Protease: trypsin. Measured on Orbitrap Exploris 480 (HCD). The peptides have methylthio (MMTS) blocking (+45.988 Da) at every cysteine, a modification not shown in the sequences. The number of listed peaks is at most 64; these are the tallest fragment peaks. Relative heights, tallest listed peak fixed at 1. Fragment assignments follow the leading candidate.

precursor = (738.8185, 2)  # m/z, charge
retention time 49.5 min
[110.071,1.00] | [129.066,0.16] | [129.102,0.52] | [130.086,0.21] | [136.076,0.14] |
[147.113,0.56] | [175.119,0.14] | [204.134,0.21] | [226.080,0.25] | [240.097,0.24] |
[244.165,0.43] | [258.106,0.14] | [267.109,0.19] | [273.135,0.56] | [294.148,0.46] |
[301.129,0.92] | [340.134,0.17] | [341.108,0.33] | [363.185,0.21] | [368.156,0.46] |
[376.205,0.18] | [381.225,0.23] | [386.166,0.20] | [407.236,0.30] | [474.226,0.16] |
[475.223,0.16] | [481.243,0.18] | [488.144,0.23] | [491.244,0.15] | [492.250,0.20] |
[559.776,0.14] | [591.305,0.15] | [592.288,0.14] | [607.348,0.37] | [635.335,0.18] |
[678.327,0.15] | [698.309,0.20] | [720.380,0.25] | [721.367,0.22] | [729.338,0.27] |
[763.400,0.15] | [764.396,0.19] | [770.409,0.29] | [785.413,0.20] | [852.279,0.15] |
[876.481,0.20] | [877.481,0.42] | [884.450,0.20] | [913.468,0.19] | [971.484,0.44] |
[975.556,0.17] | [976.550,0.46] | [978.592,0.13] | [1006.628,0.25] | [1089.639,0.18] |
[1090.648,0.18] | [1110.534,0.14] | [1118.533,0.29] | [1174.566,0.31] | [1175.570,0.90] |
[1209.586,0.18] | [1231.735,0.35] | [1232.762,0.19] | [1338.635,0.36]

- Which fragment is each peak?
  [(147.113, "y1"), (294.148, "y2"), (407.236, "y3"), (607.348, "y5"), (770.409, "y6"), (884.450, "y7"), (971.484, "y8"), (1118.533, "y9"), (559.776, "y9++"), (129.102, "y1-H2O"), (130.086, "y1-NH3"), (226.080, "b2-H2O"), (341.108, "b3-H2O"), (488.144, "b4-H2O"), (852.279, "b7-H2O"), (136.076, "imm(Y)")]

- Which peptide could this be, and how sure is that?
  * ENDM[+15.9949]SNYSLLM[+15.9949]K 99%